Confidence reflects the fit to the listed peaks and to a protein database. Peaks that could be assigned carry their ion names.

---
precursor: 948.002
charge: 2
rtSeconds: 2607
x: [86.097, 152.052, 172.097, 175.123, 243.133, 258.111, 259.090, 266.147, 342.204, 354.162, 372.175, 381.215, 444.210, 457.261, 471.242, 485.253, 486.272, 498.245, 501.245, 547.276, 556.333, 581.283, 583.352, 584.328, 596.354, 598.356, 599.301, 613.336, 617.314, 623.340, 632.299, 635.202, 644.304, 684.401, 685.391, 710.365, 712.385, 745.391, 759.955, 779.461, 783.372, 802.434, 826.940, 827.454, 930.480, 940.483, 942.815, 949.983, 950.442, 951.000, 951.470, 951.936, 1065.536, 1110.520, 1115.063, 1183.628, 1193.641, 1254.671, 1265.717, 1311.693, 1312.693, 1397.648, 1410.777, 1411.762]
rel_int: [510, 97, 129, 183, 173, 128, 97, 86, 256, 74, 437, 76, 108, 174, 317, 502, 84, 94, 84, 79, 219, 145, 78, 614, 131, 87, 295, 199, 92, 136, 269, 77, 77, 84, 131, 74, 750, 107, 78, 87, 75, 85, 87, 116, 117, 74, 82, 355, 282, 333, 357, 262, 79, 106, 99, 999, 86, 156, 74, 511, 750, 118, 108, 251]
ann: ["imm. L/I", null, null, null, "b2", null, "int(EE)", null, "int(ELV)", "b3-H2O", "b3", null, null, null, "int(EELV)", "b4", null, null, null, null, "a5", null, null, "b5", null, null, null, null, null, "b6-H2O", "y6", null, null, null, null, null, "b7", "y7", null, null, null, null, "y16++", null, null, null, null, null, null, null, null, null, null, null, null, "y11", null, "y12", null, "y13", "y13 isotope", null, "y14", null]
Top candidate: IEELVGAPIDIISTGPDR, 90%
Mods: none
Formula: C83H139N21O29
Calculated monoisotopic mass: 1894.0048 Da
Share of listed intensity explained: 54%
Backbone bonds with an ion: 8 of 17
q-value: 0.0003
Source protein: Adenylosuccinate synthetase (purA, Q88DD8)
Residues: 402-419
Neutral mass: 1893.989 Da
Residues the ladder does not order: I1-E2, P8-I11, S13-R18

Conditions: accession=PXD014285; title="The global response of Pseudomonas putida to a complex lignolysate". Sample from Pseudomonas putida KT2440. Cell pellet proteins extracted, quantified by BioRad DC assay, reduced, alkylated, trypsin digested; 20 ug peptides analysed on Agilent 1290 UHPLC coupled to 6550 iFunnel Q-TOF. Experimental condition: strain: KT2440; material: cell pellet; time: 10 hours. Digestion was done with trypsin. The mass spectrometer used for acquisition was 6550 iFunnel Q-TOF LC/MS.